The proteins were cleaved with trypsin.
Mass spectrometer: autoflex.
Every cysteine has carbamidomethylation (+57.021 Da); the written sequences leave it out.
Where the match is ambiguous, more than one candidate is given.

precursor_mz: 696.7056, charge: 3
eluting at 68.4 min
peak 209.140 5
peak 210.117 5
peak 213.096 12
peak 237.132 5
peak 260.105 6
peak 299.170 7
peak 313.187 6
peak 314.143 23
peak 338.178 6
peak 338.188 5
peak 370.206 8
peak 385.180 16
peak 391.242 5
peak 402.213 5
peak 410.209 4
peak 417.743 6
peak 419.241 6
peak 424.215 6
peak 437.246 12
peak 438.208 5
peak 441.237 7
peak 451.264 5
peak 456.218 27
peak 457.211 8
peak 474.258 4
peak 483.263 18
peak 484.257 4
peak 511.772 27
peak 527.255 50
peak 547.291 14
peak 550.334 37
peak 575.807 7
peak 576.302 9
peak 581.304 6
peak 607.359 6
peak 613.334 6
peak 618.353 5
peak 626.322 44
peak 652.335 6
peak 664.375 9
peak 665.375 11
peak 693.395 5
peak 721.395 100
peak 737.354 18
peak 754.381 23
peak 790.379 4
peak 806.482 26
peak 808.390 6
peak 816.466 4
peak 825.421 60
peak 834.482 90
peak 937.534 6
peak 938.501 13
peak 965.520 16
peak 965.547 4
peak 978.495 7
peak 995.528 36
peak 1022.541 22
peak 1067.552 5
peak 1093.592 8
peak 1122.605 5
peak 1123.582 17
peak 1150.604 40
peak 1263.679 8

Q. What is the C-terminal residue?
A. That is histidine (H).

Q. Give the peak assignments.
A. 213.10 (y2+ +GH) | 314.14 (y3+ +T) | 385.18 (y4+ +A) | 456.22 (y5+ +A) | 527.26 (y6+ +A) | 626.32 (y7+ +V) | 754.38 (y8+ +Q) | 825.42 (y9+ +A) | 938.50 (y10+ +I) | 995.53 (y11+ +G) | 1123.58 (y13+ +GA) | 237.13 (b2+ +HV) | 338.18 (b3+ +T) | 437.25 (b4+ +V) | 550.33 (b5+ +I) | 607.36 (b6+ +G) | 664.38 (b7+ +G) | 721.40 (b8+ +G) | 834.48 (b9+ +L) | 417.74 (b9++) | 965.52 (b10+ +M) | 483.26 (b10++) | 1022.54 (b11+ +G) | 511.77 (b11++) | 1093.59 (b12+ +A) | 547.29 (b12++) | 1150.60 (b13+ +G) | 575.81 (b13++) | 1263.68 (b14+ +I) | 438.21 (y5-H2O+) | 737.35 (y8-NH3+) | 808.39 (y9-NH3+) | 978.50 (y11-NH3+) | 419.24 (b4-H2O+) | 816.47 (b9-H2O+) | 474.26 (b10-H2O++) | 209.14 (a2+) | 806.48 (a9+) | 1122.61 (a13+) | 260.11 (MGA internal) | 299.17 (AQV internal) | 313.19 (IAQ internal) | 370.21 (GIAQ internal)

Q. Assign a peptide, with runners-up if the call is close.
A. {"HVTVIGGGLMGAGIAQVAAATGH": "firm, 99%"}

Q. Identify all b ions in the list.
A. b2, b3, b4, b5, b6, b7, b8, b9, b10, b11, b12, b13 and b14.